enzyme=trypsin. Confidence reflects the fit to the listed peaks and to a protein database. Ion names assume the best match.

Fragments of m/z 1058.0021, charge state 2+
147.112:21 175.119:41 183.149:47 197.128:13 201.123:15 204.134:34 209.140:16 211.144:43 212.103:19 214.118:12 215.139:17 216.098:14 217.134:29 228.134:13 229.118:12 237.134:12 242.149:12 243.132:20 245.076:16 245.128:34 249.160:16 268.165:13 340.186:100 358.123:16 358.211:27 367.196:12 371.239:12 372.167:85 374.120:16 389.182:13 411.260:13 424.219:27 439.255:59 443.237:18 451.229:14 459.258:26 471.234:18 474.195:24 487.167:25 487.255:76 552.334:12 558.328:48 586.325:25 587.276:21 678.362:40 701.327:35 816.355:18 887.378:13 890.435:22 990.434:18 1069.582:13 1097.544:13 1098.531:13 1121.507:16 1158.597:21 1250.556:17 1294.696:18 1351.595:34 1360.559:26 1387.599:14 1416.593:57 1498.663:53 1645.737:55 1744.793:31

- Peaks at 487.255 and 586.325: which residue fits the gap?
  The separation is 99.070, consistent with valine (V) at residue mass 99.068.

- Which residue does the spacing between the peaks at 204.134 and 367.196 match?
  Taking the difference yields 163.062, in agreement with tyrosine (Y), residue mass 163.063.

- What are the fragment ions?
  147.11 y1, 204.13 y2, 367.20 y3, 424.22 y4, 587.28 y5, 701.33 y6, 816.36 y7, 887.38 y8, 1416.59 y13, 245.13 b2, 358.21 b3, 487.26 b4, 586.33 b5, 217.13 a2, 459.26 a4, 558.33 a5, 268.17 internal-LGP, 340.19 internal-PLE, 439.26 internal-PLEV, 552.33 internal-PLEVL

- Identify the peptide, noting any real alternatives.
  {"FPLEVLGPC(cam)NTAN(deam)NYGYGK": 0.95}

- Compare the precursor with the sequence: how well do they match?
  The error is +5.6 ppm relative to the theoretical m/z of 1057.9962.

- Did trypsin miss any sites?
  It has none.